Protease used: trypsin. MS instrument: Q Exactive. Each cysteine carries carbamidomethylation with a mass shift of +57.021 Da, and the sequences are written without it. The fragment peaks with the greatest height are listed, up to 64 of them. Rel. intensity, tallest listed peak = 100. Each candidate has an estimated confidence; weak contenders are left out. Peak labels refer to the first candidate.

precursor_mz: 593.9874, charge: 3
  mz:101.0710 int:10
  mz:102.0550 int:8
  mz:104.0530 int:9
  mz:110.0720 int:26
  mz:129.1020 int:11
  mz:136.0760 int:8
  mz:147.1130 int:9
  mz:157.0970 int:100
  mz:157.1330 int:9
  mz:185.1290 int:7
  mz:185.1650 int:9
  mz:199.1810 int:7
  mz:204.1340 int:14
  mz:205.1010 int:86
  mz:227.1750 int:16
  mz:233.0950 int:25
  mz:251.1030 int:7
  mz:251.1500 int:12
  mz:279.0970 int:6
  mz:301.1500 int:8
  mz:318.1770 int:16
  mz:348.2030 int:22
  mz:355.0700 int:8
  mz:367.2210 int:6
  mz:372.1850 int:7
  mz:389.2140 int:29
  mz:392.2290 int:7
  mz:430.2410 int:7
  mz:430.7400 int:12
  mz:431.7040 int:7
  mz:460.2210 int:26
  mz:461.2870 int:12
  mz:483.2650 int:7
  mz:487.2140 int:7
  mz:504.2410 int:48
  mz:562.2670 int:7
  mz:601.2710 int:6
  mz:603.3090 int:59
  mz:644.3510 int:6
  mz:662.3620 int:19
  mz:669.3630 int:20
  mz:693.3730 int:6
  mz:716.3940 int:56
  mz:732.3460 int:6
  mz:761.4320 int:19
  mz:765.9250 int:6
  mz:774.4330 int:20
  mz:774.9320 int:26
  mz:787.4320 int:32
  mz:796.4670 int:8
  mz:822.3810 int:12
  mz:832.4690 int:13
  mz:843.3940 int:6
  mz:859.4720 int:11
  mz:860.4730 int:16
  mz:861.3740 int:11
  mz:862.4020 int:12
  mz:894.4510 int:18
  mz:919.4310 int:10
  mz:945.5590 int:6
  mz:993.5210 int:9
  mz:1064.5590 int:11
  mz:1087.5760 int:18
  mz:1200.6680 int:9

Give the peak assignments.
147.1130 [y1 +K], 204.1340 [y2 +G], 318.1770 [y3 +N], 389.2140 [y4 +A], 504.2410 [y5 +D], 603.3090 [y6 +V], 716.3940 [y7 +L], 787.4320 [y8 +A], 1087.5760 [y11 +SNV], 1200.6680 [y12 +I], 669.3630 [y13^2 +H], 774.4330 [y15^2 +PL], 233.0950 [b2 +TM], 693.3730 [b6], 894.4510 [b8 +SN], 993.5210 [b9 +V], 1064.5590 [b10 +A], 129.1020 [y1-H2O], 301.1500 [y3-NH3], 372.1850 [y4-NH3], 487.2140 [y5-NH3], 765.9250 [y15-NH3^2], 205.1010 [a2], 157.1330 [AL-CO internal], 185.1290 [AL internal], 251.1500 [LH internal], 348.2030 [PLH internal], 461.2870 [PLHI internal], 662.3620 [PLHISN internal], 104.0530 [immonium M], 110.0720 [immonium H], 774.9320 [y15^2+i]

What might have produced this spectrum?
{"TMPLHISNVALVDANGK": "99%"}

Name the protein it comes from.
Large ribosomal subunit protein uL24 (rplX, Q2SU38, Burkholderia thailandensis), residues 60 to 76.

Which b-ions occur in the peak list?
b2, b6, b8, b9 and b10.